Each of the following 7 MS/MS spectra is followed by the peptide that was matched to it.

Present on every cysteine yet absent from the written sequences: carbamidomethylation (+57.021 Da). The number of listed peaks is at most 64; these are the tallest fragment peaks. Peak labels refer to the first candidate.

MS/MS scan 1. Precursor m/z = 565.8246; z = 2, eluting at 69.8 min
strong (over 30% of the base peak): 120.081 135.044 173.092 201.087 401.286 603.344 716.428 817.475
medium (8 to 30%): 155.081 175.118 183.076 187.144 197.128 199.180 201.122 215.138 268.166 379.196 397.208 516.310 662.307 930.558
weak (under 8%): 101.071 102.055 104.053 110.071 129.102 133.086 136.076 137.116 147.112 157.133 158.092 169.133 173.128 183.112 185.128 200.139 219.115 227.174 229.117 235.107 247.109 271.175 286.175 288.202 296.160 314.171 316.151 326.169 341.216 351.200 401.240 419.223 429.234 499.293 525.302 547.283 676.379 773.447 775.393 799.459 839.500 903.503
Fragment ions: 175.12: y1 +R, 288.20: y2 +L, 401.29: y3 +L, 516.31: y4 +D, 603.34: y5 +S, 716.43: y6 +L, 817.48: y7 +T, 930.56: y8 +I, 201.09: b2 +EA, 314.17: b3 +I, 158.09: y1-17, 271.18: y2-17, 799.46: y7-18, 183.08: b2-18, 296.16: b3-18, 397.21: b4-18, 102.06: a1, 173.09: a2, 286.18: a3, 157.13: int(AI-28), 173.13: int(LS-28), 183.11: int(LS-18), 185.13: int(AI), 187.14: int(IT-28), 197.13: int(IT-18), 199.18: int(LL-28), 201.12: int(LS), 215.14: int(IT), 227.17: int(LL), 229.12: int(DL), 316.15: int(LSD), 429.23: int(LSDL)
Rank 1: EAITLSDLLR [0.99]

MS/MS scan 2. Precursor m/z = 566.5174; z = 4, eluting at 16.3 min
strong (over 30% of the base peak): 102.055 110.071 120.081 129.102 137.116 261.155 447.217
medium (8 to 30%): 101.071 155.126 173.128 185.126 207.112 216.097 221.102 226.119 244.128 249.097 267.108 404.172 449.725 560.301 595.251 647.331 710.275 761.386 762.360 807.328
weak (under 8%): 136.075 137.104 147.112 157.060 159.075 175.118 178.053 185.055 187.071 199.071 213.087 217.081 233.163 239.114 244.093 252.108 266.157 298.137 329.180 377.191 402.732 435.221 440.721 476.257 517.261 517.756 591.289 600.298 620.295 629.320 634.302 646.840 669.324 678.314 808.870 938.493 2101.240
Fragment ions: 147.11: y1 +K, 261.16: y2 +N, 447.22: y4 +GE, 560.30: y5 +L, 647.33: y6 +S, 762.36: y7 +D, 267.11: b2 +EH, 129.10: y1-18, 244.13: y2-17, 629.32: y6-18, 249.10: b2-18, 377.19: b3-18, 476.26: b4-18, 591.29: b5-18, 634.30: b11-18^2, 678.31: b12-17^2, 102.06: a1, 239.11: a2, 159.08: int(GE-28), 187.07: int(GE), 199.07: int(SE-18), 216.10: int(NE-28), 217.08: int(SE), 244.09: int(NE), 110.07: H immonium, 120.08: F immonium
Rank 1: EHKVDKNEAFSSEDSLGENK [0.90]

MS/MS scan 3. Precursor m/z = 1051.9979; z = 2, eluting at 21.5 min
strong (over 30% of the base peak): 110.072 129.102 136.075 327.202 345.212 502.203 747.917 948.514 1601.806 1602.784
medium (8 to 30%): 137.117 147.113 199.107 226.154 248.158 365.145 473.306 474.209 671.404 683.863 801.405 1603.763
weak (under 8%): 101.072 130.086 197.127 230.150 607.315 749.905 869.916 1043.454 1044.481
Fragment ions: 147.11: y1 +K, 248.16: y2 +T, 345.21: y3 +P, 473.31: y4 +K, 671.40: y6 +PT, 948.51: y8 +NY, 1601.81: y14, 801.41: y14^2, 869.92: y15^2 +H, 365.15: b3 +NSY, 502.20: b4 +H, 129.10: y1-18, 130.09: y1-17, 230.15: y2-18, 327.20: y3-18, 474.21: a4, 199.11: int(PT), 226.15: int(KP), 110.07: H immonium, 136.08: Y immonium
Rank 1: NSYHPECLGPNYPTKPTK [0.90]

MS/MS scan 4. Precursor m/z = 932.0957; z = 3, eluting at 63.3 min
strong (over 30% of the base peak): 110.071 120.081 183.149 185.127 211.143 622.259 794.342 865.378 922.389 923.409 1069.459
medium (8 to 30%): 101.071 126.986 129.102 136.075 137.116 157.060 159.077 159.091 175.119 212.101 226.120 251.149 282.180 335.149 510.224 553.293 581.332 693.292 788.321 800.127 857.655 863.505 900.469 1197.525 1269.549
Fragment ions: 175.12: y1 +R, 335.15: y2 +C, 622.26: y5 +GTE, 693.29: y6 +A, 794.34: y7 +T, 865.38: y8 +A, 922.39: y9 +G, 1069.46: y10 +F, 1197.53: y11 +Q, 788.32: b7, 157.06: b2-18, 159.08: int(AS), 183.15: int(PL-28), 185.13: int(IA), 211.14: int(PL), 212.10: int(NP), 282.18: int(PIA), 101.07: Q immonium, 120.08: F immonium
Rank 1: SSECNPLLQEPIASAQFGATAGTECR [0.90]

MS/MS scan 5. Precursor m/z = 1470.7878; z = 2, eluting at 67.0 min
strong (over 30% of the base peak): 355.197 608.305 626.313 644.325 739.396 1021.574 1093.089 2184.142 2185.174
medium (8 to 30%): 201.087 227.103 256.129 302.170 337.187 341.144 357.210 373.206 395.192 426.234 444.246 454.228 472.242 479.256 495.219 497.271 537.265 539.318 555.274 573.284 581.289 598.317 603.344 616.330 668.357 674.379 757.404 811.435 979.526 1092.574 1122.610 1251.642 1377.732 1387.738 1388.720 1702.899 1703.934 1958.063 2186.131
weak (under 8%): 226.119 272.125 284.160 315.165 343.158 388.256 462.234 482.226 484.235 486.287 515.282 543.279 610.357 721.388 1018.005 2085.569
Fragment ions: 388.26: y3 +IQK, 603.34: y5 +SQ, 674.38: y6 +A, 811.44: y7 +H, 1021.57: y9 +PI, 1122.61: y10 +T, 1251.64: y11 +E, 1958.06: y18, 979.53: y18^2, 2184.14: y20 +PE, 1092.57: y20^2, 272.13: b3 +AAE, 472.24: b5 +SL, 573.28: b6 +T, 644.33: b7 +A, 757.40: b8 +I, 341.14: b4-18, 454.23: b5-18, 555.27: b6-18, 626.31: b7-18, 739.40: b8-18, 1388.72: b27-18^2, 444.25: a5, 616.33: a7, 201.09: int(AE), 226.12: int(PQ), 227.10: int(PE), 256.13: int(PAS), 284.16: int(SLT-18), 302.17: int(SLT), 373.21: int(SLTA), 395.19: int(PEPA), 426.23: int(SPQL)
Rank 1: AAESLTAIPEPASPQLLETPIHASQIQK [0.90]

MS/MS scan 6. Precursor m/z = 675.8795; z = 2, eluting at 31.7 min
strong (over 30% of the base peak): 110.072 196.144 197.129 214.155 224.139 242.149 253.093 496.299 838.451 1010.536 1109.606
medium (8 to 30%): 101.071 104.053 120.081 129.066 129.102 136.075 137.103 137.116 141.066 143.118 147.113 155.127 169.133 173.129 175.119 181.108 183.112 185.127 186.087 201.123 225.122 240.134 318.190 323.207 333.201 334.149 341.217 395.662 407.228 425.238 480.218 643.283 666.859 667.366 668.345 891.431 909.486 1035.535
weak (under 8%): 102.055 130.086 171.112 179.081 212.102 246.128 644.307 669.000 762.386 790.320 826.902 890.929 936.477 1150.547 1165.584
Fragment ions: 175.12: y1 +R, 496.30: y4 +HLA, 668.35: y6 +GD, 838.45: y8 +GL, 909.49: y9 +A, 1010.54: y10 +T, 1109.61: y11 +V, 242.15: b2 +QI, 341.22: b3 +V, 224.14: b2-18, 225.12: b2-17, 323.21: b3-18, 425.24: b4-17, 101.07: a1, 214.16: a2, 667.37: precursor-17^2, 129.07: int(AG), 143.12: int(GL-28), 171.11: int(GL), 173.13: int(VT-28), 183.11: int(VT-18), 185.13: int(LA), 201.12: int(VT), 253.09: int(DH), 110.07: H immonium
Rank 1: QIVTAGLGDHLAR [0.99]

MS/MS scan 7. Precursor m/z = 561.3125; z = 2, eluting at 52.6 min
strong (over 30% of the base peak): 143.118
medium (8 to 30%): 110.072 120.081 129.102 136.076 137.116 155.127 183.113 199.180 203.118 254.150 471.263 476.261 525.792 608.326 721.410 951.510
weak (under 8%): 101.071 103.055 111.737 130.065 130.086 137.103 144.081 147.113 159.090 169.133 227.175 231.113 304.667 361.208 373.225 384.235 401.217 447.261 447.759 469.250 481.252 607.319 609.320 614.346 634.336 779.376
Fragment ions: 401.22: y3 +PER, 384.24: b3 +RNI, 471.26: b4 +S, 608.33: b5 +H, 304.67: b5^2, 721.41: b6 +I, 361.21: b6^2, 634.34: y5-17, 110.07: H immonium
Rank 1: RNISHIPER [0.85] / other [0.15]

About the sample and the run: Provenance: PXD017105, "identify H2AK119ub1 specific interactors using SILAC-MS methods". The biological material was derived from Homo sapiens. The study seeks nuclear proteins that bind specifically to nucleosomes carrying H2A lysine 119 monoubiquitination. Immobilised unmodified H2A or H2AK119ub1 mononucleosomes were incubated with SILAC light or heavy 293T nuclear extracts, and the pull-downs were combined and analysed in forward and label-swapped reverse experiments, each in duplicate. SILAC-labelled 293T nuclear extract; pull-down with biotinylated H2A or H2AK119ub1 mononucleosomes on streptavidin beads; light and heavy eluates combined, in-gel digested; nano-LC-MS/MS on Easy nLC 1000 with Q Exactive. The sample: strain: HEK293T; material: nuclear extract pull-down; extract: mononucleosome pull-down, in-gel digest; bait: H2AK119ub1 mononucleosome and unmodified H2A mononucleosome mixed. Enzyme used for proteolysis: trypsin. Instrument: Q Exactive (fragmentation by HCD).